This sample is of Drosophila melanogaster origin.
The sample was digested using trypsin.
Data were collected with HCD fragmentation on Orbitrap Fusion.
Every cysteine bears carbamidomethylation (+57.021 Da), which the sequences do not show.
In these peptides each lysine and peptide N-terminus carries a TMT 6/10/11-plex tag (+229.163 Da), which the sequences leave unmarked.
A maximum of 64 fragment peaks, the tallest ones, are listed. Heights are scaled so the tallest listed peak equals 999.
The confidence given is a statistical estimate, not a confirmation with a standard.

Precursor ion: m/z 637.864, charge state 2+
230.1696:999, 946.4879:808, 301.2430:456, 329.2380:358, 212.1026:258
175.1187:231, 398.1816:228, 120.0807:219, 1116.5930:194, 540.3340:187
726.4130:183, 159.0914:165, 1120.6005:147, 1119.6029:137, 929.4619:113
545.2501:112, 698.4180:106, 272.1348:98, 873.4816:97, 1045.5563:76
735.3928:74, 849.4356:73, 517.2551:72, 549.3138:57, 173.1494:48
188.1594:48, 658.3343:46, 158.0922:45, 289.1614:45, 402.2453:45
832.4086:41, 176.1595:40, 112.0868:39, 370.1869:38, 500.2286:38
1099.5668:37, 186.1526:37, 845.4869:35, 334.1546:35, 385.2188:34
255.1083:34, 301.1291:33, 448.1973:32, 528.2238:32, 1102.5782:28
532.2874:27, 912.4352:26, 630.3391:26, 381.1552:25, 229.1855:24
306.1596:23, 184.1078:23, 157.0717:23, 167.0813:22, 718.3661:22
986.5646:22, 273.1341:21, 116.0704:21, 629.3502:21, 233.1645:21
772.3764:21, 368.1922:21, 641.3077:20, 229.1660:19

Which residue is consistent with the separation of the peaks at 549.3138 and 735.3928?
A gap of 186.0790 fits tryptophan (W), residue mass 186.0793.

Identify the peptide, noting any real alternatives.
VPNWFLNR (prob. 99%)

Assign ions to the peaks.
{"tag ion": 230.1696, "y7": 946.4879, "a1": 301.2430, "b1": 329.2380, "internal-PN": 212.1026, "y1": 175.1187, "internal-PNW": 398.1816, "imm(F)": 120.0807, "b3": 540.3340, "b4": 726.4130, "imm(W)": 159.0914, "y7-NH3": 929.4619, "internal-PNWF": 545.2501, "a4": 698.4180, "y2-NH3": 272.1348, "b5": 873.4816, "y5": 735.3928, "y6": 849.4356, "y4": 549.3138, "internal-PNWFL": 658.3343, "y1-NH3": 158.0922, "y2": 289.1614, "y3": 402.2453, "y6-NH3": 832.4086, "imm(R-NH3)": 112.0868, "a5": 845.4869, "internal-WF": 334.1546, "y3-NH3": 385.2188, "internal-NW": 301.1291, "internal-NWF": 448.1973, "y4-NH3": 532.2874, "internal-WF-CO": 306.1596, "internal-PN-CO": 184.1078, "y5-NH3": 718.3661, "b6": 986.5646, "internal-NW-CO": 273.1341, "precursor-NH3++": 629.3502, "internal-PNWFLN": 772.3764}

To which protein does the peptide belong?
Small ribosomal subunit protein uS13 (RpS18, P41094), residues 79 to 86; the same sequence is also encoded elsewhere (other genes: 1).